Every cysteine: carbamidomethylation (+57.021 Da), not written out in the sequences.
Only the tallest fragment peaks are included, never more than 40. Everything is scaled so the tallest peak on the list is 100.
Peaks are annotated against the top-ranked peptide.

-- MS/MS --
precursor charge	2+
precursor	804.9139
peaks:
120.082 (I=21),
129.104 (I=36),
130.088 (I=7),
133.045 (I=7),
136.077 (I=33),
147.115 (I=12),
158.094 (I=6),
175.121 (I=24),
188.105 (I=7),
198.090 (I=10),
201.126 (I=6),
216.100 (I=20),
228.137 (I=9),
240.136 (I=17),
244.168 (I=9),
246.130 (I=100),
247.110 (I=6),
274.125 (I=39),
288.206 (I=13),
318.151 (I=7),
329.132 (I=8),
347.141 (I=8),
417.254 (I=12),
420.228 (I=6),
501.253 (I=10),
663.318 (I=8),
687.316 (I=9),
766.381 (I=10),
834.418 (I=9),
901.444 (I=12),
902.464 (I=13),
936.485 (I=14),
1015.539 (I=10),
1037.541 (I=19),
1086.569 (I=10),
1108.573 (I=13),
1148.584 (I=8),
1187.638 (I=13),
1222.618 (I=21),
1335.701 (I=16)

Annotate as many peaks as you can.
175.121 y1
288.206 y2
417.254 y3
766.381 y6
936.485 y8
1037.541 y9
1108.573 y10
1222.618 y11
1335.701 y12
274.125 b2
501.253 b4
158.094 y1-NH3
133.045 a1
246.130 a2
228.137 internal IN
120.082 immonium F

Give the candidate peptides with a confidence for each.
CIINATGIFSDEIR
Confidence: 0.99